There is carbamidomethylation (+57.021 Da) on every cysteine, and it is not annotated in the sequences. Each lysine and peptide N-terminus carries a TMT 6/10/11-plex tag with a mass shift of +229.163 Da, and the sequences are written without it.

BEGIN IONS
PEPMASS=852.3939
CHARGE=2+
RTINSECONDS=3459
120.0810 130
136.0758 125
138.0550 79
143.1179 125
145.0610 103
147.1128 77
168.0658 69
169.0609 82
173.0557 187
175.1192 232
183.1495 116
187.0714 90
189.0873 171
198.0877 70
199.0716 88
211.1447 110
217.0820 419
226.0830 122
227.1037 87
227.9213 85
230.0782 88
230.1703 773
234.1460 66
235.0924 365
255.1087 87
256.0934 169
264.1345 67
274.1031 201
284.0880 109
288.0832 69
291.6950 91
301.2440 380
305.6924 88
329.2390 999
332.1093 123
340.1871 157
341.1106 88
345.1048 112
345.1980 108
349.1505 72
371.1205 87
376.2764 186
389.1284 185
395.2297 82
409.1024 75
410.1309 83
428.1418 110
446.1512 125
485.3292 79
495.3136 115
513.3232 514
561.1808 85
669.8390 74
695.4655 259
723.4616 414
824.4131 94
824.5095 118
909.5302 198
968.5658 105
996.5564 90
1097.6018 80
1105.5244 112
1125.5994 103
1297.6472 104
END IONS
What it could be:
1) VPSPLEGSEGDGDTD: 99%
Mods: only the fixed ones
Formula: C67[13C]4H111N16[15N]O31
Calculated mass: 1702.7736 Da
Share of listed intensity explained: 68%
Protein match: Pseudouridylate synthase 1 homolog (PUS1, Q9Y606)
Location: 413-427
Residues the ladder does not order: P2-S3, P4-L5, E6-G7, G10-D11, G12-D13, T14-D15
Fragment ions: 145.0610 = internal GS; 169.0609 = internal EG-H2O; 173.0557 = internal GD; 183.1495 = internal PL-CO; 187.0714 = internal EG; 211.1447 = internal PL; 217.0820 = y_2-H2O; 230.0782 = internal GDG; 230.1703 = cleaved tag; 235.0924 = y_2; 256.0934 = internal EGS-H2O; 274.1031 = internal EGS; 288.0832 = internal DGD; 301.2440 = a_1; 329.2390 = b_1; 332.1093 = y_3-H2O; 340.1871 = internal PLE; 345.1048 = internal GDGD; 389.1284 = y_4-H2O; 395.2297 = internal PSPL; 485.3292 = a_3; 495.3136 = b_3-H2O; 513.3232 = b_3; 561.1808 = y_6-H2O; 695.4655 = a_5; 723.4616 = b_5; 909.5302 = b_7; 968.5658 = a_8; 996.5564 = b_8; 1097.6018 = a_9; 1125.5994 = b_9; 1297.6472 = b_11

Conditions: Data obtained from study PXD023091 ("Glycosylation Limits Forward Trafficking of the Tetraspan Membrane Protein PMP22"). Source species: Homo sapiens. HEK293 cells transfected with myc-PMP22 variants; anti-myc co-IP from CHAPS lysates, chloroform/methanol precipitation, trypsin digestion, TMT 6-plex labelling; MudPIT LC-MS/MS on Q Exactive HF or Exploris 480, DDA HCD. Experimental condition: strain: HEK293; material: cell lysate; treatment: anti-myc co-immunoprecipitation (PMP22 bait); extract: anti-myc immunoprecipitate; method: TMT 6-plex, MudPIT LC-MS/MS. The protein sample was treated with trypsin for digestion. The peptide ions were fragmented by HCD.